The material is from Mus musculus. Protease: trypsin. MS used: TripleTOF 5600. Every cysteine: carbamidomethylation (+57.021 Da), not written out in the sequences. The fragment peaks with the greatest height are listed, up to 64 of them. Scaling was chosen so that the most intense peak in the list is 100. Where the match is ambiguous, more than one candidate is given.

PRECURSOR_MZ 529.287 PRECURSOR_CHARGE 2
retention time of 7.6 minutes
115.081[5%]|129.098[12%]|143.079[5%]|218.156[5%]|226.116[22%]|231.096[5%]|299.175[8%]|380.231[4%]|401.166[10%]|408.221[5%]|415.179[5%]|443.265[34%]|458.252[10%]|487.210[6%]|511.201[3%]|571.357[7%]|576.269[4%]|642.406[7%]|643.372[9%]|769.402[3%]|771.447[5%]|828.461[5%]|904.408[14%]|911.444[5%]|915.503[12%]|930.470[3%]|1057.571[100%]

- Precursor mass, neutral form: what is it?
  With 1.00728 as the proton mass, (m/z − 1.00728) × 2 = 1056.559 Da.

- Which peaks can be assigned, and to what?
  1057.57 is precursor | 443.27 is y(4) | 915.50 is y(9) | 458.25 is y(9)²⁺ | 571.36 is y(5) | 487.21 is b(6) | 911.44 is b(10) | 143.08 is b(2) | 771.45 is y(7) | 828.46 is y(8)

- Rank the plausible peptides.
  AASGEAKPQAK
Match confidence: high, 99%

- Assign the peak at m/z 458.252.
  Ion: y(9)²⁺. m/z: 458.252. Corresponds to the last 9 residues (SGEAKPQAK), charge 2+.

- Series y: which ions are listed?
  y4, y5, y7, y8 and y9.

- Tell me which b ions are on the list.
  b2, b6 and b10.